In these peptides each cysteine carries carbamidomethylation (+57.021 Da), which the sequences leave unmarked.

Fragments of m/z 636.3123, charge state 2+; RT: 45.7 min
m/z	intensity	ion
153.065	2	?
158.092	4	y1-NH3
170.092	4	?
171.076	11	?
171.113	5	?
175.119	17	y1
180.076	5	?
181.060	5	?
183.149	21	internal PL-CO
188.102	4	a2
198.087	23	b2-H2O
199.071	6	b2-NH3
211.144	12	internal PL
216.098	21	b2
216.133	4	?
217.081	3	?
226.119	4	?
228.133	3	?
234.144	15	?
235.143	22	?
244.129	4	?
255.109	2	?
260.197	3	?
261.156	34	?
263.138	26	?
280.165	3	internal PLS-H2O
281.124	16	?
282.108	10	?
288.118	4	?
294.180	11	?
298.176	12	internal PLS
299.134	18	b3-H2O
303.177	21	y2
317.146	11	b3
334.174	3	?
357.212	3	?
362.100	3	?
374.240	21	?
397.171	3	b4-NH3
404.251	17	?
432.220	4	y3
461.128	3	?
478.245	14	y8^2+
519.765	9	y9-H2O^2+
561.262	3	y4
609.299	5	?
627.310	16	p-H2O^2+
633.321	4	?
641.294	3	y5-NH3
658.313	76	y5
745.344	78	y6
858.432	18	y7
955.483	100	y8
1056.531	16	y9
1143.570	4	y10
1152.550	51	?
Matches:
  QSTPLSPEEQR | confident, 99%
Monoisotopic mass: 1270.6153 Da
Share of listed intensity explained: 63%
Backbone bonds with an ion: 10 of 10
From protein: Non-ribosomal peptide synthase (SPO0849, Q5LV53)
Position in protein: 1692-1702
Precursor neutral mass: 1270.610 Da
Order not fixed by the main ion series: none

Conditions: Species in the dataset: Alteromonas macleodii and Ruegeria pomeroyi DSS-3. Recorded for this sample: strain: DSS-3; material: cells; medium: acetate. Enzyme: trypsin. Spectra from Orbitrap Fusion.